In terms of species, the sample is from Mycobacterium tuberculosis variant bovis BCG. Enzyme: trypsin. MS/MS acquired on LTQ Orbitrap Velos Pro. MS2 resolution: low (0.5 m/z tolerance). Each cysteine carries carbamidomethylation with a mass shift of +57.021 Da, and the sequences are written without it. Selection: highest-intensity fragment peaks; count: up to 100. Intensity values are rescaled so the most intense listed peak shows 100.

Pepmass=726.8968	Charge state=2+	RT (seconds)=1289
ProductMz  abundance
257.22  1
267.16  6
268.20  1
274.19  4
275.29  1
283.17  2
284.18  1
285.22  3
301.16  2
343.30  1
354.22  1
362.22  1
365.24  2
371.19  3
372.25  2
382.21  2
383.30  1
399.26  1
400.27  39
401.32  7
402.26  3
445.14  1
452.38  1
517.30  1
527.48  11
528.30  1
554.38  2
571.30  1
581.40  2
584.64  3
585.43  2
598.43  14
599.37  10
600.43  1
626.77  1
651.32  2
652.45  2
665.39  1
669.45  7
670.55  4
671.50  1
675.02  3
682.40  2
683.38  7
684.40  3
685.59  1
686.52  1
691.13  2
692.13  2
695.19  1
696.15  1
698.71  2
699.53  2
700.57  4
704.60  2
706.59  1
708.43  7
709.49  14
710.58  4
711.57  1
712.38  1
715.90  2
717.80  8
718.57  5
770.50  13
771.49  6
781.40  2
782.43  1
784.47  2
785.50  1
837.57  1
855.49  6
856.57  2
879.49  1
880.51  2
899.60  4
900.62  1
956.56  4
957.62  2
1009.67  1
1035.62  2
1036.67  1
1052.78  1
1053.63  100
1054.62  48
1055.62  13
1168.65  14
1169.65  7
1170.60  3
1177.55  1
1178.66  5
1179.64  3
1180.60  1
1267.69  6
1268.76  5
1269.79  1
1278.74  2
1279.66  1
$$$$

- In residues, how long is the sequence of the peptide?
  A total of 15 residues.

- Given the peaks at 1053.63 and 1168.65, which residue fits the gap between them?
  Between the peaks lies a gap of 115.02, matching aspartate (D), for which the residue mass is 115.03.

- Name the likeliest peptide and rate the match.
  1. GKVDPGETAPVGAVR, 0.99

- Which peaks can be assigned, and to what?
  [(274.19, "y2"), (402.26, "y4"), (598.43, "y6"), (669.45, "y7"), (770.50, "y8"), (899.60, "y9"), (956.56, "y10"), (1053.63, "y11"), (527.48, "y11++"), (1168.65, "y12"), (1267.69, "y13"), (285.22, "b3"), (400.27, "b4"), (683.38, "b7"), (784.47, "b8"), (855.49, "b9"), (1179.64, "b13"), (581.40, "y6-NH3"), (267.16, "b3-H2O"), (717.80, "precursor-H2O++"), (401.32, "b4 isotope"), (670.55, "y7 isotope"), (684.40, "b7 isotope"), (771.49, "y8 isotope"), (785.50, "b8 isotope"), (856.57, "b9 isotope"), (900.62, "y9 isotope"), (957.62, "y10 isotope"), (1054.62, "y11 isotope"), (1169.65, "y12 isotope"), (1180.60, "b13 isotope"), (1268.76, "y13 isotope")]

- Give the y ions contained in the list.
  y2, y4, y6, y7, y8, y9, y10, y11, y12 and y13.